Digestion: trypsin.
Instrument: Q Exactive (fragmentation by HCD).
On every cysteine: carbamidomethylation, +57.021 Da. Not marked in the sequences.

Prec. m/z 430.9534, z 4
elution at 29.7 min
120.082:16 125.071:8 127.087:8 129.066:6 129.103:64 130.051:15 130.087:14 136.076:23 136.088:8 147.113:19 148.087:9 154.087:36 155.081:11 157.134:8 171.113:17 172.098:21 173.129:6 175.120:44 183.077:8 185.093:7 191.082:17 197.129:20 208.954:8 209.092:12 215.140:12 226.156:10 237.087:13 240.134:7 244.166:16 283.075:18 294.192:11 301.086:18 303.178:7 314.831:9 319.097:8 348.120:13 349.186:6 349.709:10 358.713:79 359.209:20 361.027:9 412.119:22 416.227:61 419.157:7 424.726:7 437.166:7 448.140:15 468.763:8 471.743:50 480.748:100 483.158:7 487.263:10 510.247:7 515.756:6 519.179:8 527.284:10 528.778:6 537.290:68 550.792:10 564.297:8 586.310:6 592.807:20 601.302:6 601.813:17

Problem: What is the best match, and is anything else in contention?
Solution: [Acetyl]-EM[Oxidation]EAELEDERKQR
Certainty: fairly high, 90%

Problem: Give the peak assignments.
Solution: y1 = 175.120 | y2 = 303.178 | y4^2 = 294.192 | y5^2 = 358.713 | y6^2 = 416.227 | y7^2 = 480.748 | y8^2 = 537.290 | y9^2 = 601.813 | b2 = 319.097 | b3 = 448.140 | b4 = 519.179 | y5-H2O^2 = 349.709 | y7-H2O^2 = 471.743 | y8-NH3^2 = 528.778 | y9-H2O^2 = 592.807 | b2-H2O = 301.086

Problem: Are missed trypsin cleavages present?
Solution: 2; cleavage was missed after R10 and K11.

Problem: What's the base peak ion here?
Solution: The peak at m/z 480.748 belongs to y7^2, i.e. the last 7 residues (EDERKQR), charge 2+.

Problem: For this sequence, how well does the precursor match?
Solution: Theoretical m/z 430.9506; mass error +6.4 ppm.